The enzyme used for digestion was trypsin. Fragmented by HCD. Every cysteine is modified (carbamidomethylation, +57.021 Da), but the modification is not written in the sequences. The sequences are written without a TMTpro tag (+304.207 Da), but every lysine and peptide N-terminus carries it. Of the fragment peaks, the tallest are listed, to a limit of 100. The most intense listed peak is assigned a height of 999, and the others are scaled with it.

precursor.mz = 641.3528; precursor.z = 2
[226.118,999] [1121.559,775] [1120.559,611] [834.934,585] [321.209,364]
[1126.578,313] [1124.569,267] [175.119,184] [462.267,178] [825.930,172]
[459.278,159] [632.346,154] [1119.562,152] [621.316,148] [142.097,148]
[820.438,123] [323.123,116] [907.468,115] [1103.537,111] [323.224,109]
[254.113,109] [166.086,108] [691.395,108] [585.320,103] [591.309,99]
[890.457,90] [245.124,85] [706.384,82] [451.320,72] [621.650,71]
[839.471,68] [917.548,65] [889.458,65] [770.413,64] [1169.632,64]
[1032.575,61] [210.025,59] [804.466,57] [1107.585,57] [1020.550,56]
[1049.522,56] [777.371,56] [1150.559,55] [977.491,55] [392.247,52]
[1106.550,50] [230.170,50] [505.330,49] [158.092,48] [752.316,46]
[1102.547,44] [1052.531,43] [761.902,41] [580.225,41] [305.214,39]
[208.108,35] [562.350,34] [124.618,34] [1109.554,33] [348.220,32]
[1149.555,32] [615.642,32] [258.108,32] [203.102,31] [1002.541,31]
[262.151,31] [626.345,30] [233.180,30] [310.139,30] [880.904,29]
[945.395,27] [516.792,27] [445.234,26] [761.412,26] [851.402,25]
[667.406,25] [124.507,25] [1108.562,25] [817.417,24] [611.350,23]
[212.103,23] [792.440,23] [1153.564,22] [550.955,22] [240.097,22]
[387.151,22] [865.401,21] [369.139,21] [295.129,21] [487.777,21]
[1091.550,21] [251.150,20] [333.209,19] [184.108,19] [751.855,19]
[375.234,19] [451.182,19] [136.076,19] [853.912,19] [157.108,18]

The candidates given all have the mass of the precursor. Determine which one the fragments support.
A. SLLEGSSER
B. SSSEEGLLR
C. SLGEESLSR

C

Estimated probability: 99%
What each peak is:
m/z 175.12: y1
m/z 462.27: y4
m/z 632.35: prec-H2O^2
m/z 820.44: b5
m/z 907.47: b6
m/z 691.40: b4
m/z 591.31: y5
m/z 890.46: y8
m/z 245.12: y2-NH3
m/z 889.46: b6-H2O
m/z 1107.59: b8
m/z 1020.55: b7
m/z 777.37: y7
m/z 392.25: b1
m/z 505.33: b2
m/z 158.09: y1-NH3
m/z 305.21: cleaved tag
m/z 562.35: b3
m/z 1002.54: b7-H2O
m/z 262.15: y2
m/z 792.44: a5
m/z 375.23: y3
m/z 157.11: y1-H2O